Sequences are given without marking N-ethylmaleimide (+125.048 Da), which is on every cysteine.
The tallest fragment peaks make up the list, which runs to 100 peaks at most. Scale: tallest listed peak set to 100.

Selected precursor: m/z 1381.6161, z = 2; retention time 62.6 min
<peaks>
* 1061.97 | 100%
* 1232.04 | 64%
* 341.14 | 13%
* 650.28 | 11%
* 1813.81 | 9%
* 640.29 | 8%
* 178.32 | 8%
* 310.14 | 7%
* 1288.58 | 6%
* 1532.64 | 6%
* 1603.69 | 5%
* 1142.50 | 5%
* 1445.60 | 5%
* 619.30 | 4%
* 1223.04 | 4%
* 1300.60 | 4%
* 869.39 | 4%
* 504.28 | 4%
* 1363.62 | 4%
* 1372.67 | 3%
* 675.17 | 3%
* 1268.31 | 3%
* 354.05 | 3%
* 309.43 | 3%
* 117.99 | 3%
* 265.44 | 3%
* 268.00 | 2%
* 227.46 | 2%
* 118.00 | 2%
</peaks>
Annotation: 504.28 [y5] | 619.30 [y6 +D] | 869.39 [y8 +SY] | 1142.50 [y11 +SAD] | 1445.60 [y14 +STD] | 1532.64 [y15 +S] | 1603.69 [y16 +A] | 1813.81 [y18 +PL] | 1061.97 [y21^2 +PPD] | 1232.04 [y25^2] | 1288.58 [y26^2 +L] | 640.29 [b7] | 1223.04 [y25-H2O^2] | 310.14 [int(PPD)] | 341.14 [int(PGGE)]
Suggested sequence: DALPGGEPPDPLASSTDSADSYDSGNVK (prob. 0.90)
Formula: C115H176N30O49
Calculated mass: 2761.2202 Da
Precursor mass error: -0.9 ppm
Bond coverage: 11 of 27
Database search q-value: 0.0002
Source protein: Uncharacterized protein (FGENESH: predicted gene_3.506, A0A0K3C8W4)
Residues: 203-230
Protein's organism: Rhodotorula toruloides
Precursor neutral mass: 2761.218 Da

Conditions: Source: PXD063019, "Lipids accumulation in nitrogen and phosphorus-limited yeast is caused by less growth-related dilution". Species in the dataset: Yarrowia lipolytica and Rhodotorula toruloides. Cryomilled cells lysed in SDS, reduced, NEM-alkylated, methanol-chloroform precipitated, UPS2 spiked, LysC/trypsin digested, medium-pH reverse-phase fractionated into 24 fractions; label-free DDA on nLC-1200 with Orbitrap Fusion Lumos, 90-min gradient. Sample details: strain: IFO0880; material: cells; method: label-free data-dependent acquisition, Orbitrap Fusion Lumos. The peptides result from digestion with trypsin. The spectra were recorded with HCD fragmentation.